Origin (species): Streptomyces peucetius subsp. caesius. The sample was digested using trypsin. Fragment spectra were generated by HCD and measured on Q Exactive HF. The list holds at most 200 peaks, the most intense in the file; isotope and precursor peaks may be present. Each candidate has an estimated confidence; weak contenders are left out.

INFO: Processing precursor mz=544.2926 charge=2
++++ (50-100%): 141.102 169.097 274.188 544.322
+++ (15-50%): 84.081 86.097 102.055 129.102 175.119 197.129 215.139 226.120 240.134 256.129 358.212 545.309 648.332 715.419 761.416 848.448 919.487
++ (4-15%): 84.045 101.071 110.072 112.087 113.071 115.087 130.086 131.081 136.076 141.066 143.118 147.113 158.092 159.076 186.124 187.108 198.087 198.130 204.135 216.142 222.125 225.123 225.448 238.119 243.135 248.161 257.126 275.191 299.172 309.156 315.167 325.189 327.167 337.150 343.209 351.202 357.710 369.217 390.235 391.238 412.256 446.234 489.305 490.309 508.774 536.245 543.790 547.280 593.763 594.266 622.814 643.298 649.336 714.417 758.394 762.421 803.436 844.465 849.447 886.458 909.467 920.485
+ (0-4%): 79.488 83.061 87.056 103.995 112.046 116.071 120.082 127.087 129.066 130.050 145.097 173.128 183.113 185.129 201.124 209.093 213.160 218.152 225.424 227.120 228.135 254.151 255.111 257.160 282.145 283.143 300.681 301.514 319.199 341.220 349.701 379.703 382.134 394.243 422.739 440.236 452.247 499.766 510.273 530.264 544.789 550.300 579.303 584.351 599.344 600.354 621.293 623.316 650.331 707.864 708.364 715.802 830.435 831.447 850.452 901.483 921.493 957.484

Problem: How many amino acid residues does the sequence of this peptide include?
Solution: Its length is 11 residues.

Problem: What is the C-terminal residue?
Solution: R = arginine.

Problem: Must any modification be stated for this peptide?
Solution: No, none.

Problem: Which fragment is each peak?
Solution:
175.119 → y1 +R
274.188 → y2 +V
446.234 → y4 +GD
547.280 → y5 +T
648.332 → y6 +T
761.416 → y7 +L
848.448 → y8 +S
919.487 → y9 +A
508.774 → y10++ +P
169.097 → b2 +AP
240.134 → b3 +A
327.167 → b4 +S
158.092 → y1-NH3
257.160 → y2-NH3
830.435 → y8-H2O
901.483 → y9-H2O
499.766 → y10-H2O++
222.125 → b3-H2O
309.156 → b4-H2O
141.102 → a2
299.172 → a4
131.081 → internal-AS-CO
141.066 → internal-AS-H2O
159.076 → internal-AS
173.128 → internal-SL-CO
183.113 → internal-SL-H2O
197.129 → internal-LT-H2O
201.124 → internal-SL
215.139 → internal-LT
238.119 → internal-PAS-H2O
256.129 → internal-PAS
369.217 → internal-PASL
86.097 → immonium L/I
112.087 → immonium R-NH3
198.130 → internal-LT-H2O M+1
216.142 → internal-LT M+1
275.191 → y2 M+1
649.336 → y6 M+1
762.421 → y7 M+1
849.447 → y8 M+1
850.452 → y8 M+2
920.485 → y9 M+1
921.493 → y9 M+2

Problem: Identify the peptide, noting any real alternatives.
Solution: APASLTTGDVR (99%)

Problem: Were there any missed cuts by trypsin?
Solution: None were missed.

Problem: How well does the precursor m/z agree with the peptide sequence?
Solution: Theory gives m/z 544.2907; the error is then +3.4 ppm.

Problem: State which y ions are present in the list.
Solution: y1, y2, y4, y5, y6, y7, y8, y9 and y10.